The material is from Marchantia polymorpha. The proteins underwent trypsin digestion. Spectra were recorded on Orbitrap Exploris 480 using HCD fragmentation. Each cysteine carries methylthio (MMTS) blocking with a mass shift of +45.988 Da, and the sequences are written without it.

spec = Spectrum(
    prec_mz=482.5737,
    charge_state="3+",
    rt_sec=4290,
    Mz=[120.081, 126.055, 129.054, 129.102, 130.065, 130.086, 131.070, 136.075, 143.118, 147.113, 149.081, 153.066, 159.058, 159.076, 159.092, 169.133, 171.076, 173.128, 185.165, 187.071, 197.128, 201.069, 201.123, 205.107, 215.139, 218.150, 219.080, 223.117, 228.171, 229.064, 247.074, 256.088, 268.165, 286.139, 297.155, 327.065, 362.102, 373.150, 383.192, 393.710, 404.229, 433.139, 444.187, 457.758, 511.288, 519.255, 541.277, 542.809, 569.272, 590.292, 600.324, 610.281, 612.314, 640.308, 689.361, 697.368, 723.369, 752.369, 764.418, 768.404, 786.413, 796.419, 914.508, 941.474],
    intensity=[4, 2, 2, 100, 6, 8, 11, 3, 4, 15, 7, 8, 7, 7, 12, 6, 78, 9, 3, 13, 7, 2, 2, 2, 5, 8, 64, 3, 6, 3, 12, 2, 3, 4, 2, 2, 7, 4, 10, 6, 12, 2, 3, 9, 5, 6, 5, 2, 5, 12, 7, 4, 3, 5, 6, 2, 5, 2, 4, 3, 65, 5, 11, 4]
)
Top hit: DMDAVKPVADWAK
Confidence in the match: very strong, 99%
Share of listed intensity explained: 69% | Bonds covered: 11 of 12 | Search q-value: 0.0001 | Precursor neutral mass: 1444.699 Da
Fragment ions: y1-H2O+ = 129.10, y1-NH3+ = 130.09, y1+ = 147.11, int(DA-CO) = 159.08, immonium W = 159.09, int(PV-CO) = 169.13, int(DA) = 187.07, int(PV) = 197.13, y2-NH3+ = 201.12, y2+ = 218.15, a2+ = 219.08, int(VK) = 228.17, b2-H2O+ = 229.06, b2+ = 247.07, int(PVA) = 268.17, int(DAV) = 286.14, b3+ = 362.10, int(ADW) = 373.15, int(PVAD) = 383.19, y7++ = 393.71, y3+ = 404.23, b4+ = 433.14, int(ADWA) = 444.19, y8++ = 457.76, y4+ = 519.26, y10++ = 542.81, int(PVADW) = 569.27, y5+ = 590.29, y11++ = 600.32, int(PVADWA) = 640.31, y6+ = 689.36, y7-H2O+ = 768.40, y7+ = 786.41, y8+ = 914.51